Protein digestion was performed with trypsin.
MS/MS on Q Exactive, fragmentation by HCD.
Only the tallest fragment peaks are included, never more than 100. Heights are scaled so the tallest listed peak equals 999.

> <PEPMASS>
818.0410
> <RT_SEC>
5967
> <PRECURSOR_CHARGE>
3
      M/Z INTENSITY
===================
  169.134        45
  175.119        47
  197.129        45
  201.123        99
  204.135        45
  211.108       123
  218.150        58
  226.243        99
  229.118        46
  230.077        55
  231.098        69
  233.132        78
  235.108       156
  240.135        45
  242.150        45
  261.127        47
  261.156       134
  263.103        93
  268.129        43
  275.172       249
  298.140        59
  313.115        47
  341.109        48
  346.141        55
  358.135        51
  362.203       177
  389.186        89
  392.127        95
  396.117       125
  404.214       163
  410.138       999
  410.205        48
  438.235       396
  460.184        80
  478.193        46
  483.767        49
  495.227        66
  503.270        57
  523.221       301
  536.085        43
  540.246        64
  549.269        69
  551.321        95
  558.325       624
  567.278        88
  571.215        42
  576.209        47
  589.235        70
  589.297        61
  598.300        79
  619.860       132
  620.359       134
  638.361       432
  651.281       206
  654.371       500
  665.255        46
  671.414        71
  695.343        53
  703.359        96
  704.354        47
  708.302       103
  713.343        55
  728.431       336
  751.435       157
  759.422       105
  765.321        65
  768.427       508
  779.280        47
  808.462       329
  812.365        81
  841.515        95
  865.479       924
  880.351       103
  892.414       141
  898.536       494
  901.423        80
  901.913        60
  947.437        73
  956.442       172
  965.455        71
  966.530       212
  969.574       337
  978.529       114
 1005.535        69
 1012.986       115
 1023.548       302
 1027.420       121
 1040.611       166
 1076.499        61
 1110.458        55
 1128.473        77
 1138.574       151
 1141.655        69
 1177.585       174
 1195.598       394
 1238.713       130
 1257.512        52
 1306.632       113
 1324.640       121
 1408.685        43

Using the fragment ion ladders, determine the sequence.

The precursor ion (m/z 818.0410, charge 3+) has a neutral mass of 2451.101 Da.

The y-ion series, read from the C-terminus, with a start of 19.018 (water plus a proton):
y2 218.150: +199.132 = a gap that may be A + K (this step gives no order)
y3 275.172: +57.022 = G
y4 438.235: +163.063 = Y
y5 551.321: +113.086 = L/I
y7 751.435: +200.114 = a gap that may be L/I + S, or T + V (this step gives no order)
y8 808.462: +57.027 = G
y9 865.479: +57.017 = G
y10 966.530: +101.051 = T
y11 1023.548: +57.018 = G
y12 1138.574: +115.026 = a mass that would fit D
y13 1195.598: +57.024 = G
y14 1324.640: +129.042 = E
Final y -> MH+: 1127.47 = a gap, not read here

b fragments, read from the N-terminus, starting with one proton (1.007):
b2 263.103: +262.096 = a gap that may be D + F, or M + M (this step gives no order)
b3 410.138: +147.035 = M(+15.99)
b4 523.221: +113.083 = L/I
b5 651.281: +128.060 = Q
b6 708.302: +57.021 = G
b7 765.321: +57.019 = G
b8 880.351: +115.030 = D
b9 1027.420: +147.069 = F
b10 1128.473: +101.053 = T
b11 1257.512: +129.039 = E

Together the steps give [262.096]M(ox)LQGGDFTEG[115.026]GTGG[200.114]LYG[199.132], with each open stretch written as its mass. Leu and Ile weigh the same, so both are written L.

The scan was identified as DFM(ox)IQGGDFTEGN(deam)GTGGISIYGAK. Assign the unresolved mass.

The gap of 262.096 is DF, calculated 262.095.
The gap of 115.026 is N(deam), calculated 115.027.
The gap of 200.114 is IS, calculated 200.116.
The gap of 199.132 is AK, calculated 199.132.
Calculated mass 2451.090 Da; observed 2451.101 Da.

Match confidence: 99%
Matched peaks: 201.123 -> y2-NH3 | 211.108 -> y4-NH3^2+ | 218.150 -> y2 | 230.077 -> int GGD | 231.098 -> int TE | 233.132 -> int M(ox)I-CO | 235.108 -> a2 | 242.150 -> int IQ | 261.127 -> int M(ox)I | 263.103 -> b2 | 275.172 -> y3 | 346.141 -> b3-CH4SO | 358.135 -> int QGGD | 389.186 -> int M(ox)IQ | 392.127 -> b3-H2O | 410.138 -> b3 | 438.235 -> y4 | 483.767 -> y10^2+ | 495.227 -> a4 | 503.270 -> y11-H2O^2+ | 523.221 -> b4 | 551.321 -> y5 | 589.297 -> y13-H2O^2+ | 598.300 -> y13^2+ | 651.281 -> b5 | 708.302 -> b6 | 713.343 -> y15^2+ | 751.435 -> y7 | 765.321 -> b7 | 808.462 -> y8 | 812.365 -> prec-NH3^3+ | 865.479 -> y9 | 880.351 -> b8 | 892.414 -> y19-H2O^2+ | 901.423 -> y19^2+ | 956.442 -> y20-H2O^2+ | 965.455 -> y20^2+ | 966.530 -> y10 | 1005.535 -> y11-H2O | 1012.986 -> y21-H2O^2+ | 1023.548 -> y11 | 1027.420 -> b9 | 1110.458 -> b10-H2O | 1128.473 -> b10 | 1138.574 -> y12 | 1177.585 -> y13-H2O | 1195.598 -> y13 | 1257.512 -> b11 | 1306.632 -> y14-H2O | 1324.640 -> y14